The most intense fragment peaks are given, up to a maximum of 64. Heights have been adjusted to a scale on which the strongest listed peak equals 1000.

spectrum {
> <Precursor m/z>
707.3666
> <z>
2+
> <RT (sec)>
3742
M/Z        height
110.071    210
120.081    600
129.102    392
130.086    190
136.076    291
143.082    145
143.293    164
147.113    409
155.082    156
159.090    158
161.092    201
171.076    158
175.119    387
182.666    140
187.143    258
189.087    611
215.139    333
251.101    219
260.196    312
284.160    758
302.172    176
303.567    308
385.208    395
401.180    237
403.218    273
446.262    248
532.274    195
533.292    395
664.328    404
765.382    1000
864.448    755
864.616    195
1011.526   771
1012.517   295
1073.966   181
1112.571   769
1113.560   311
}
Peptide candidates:
1) STLTFVTMSGELK (99%)
Modified residues: none; Molecular formula: C62H104N14O21S; Matched intensity: 74%; Cleavages seen: 10 of 12; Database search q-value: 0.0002; Source protein: Phenazine biosynthesis-like domain-containing protein (PBLD, Q2HJF4)
Peak labels: 120.08 imm(F), 129.10 y1-H2O, 130.09 y1-NH3, 147.11 y1, 161.09 a2, 171.08 b2-H2O, 187.14 int(TL-CO), 189.09 b2, 215.14 int(TL), 260.20 y2, 284.16 b3-H2O, 302.17 b3, 385.21 b4-H2O, 403.22 b4, 446.26 y4, 532.27 b5-H2O, 533.29 y5, 664.33 y6, 765.38 y7, 864.45 y8, 1011.53 y9, 1112.57 y10

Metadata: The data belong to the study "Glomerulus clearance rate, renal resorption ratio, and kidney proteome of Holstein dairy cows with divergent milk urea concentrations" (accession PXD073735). The sample under study is from Bos taurus. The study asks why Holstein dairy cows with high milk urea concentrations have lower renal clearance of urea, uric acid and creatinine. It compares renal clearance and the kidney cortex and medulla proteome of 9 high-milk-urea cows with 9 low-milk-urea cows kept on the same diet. Sample details: strain: German Holstein; material: kidney cortex and medulla; medium: total mixed ration, 15% crude protein. Proteins were digested with trypsin. Mass spectrometer used: Q Exactive HF.